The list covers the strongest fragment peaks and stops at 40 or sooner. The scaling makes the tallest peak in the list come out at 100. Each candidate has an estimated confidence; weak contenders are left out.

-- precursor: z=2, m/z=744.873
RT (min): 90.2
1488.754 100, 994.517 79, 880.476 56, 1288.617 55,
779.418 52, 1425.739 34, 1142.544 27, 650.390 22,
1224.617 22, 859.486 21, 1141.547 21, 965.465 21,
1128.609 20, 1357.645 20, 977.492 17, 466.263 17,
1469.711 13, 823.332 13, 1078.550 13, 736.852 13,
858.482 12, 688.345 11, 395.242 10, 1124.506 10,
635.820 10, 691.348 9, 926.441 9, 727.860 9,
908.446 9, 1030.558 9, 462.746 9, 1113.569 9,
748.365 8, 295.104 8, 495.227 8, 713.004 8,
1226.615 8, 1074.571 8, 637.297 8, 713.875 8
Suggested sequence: LSFM(ox)NTELAAFTK, 0.99
Explained intensity: 50%; From protein: Protein S100-A11 (S100A11, P31949); Organism: Homo sapiens; Cleavage: one end was not made by the enzyme; Residues the ladder does not order: L1-S2, L8-A9, A10-K13
Ion assignments: 994.517 (y(9)), 880.476 (y(8)), 1288.617 (y(11)), 779.418 (y(7)), 1142.544 (y(10) M+1), 650.390 (y(6)), 1224.617 (y(11)-CH4SO), 1141.547 (y(10)), 1357.645 (y(12)-H2O), 977.492 (y(9)-NH3), 466.263 (y(4)), 635.820 (y(11)-H2O 2+), 495.227 (b(4))

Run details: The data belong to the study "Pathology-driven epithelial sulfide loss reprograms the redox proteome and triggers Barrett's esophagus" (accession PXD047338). The sample is from Homo sapiens. Recorded for this sample: material: esophageal biopsy. The peptides come from proteins digested with trypsin. The data come from timsTOF Pro 2.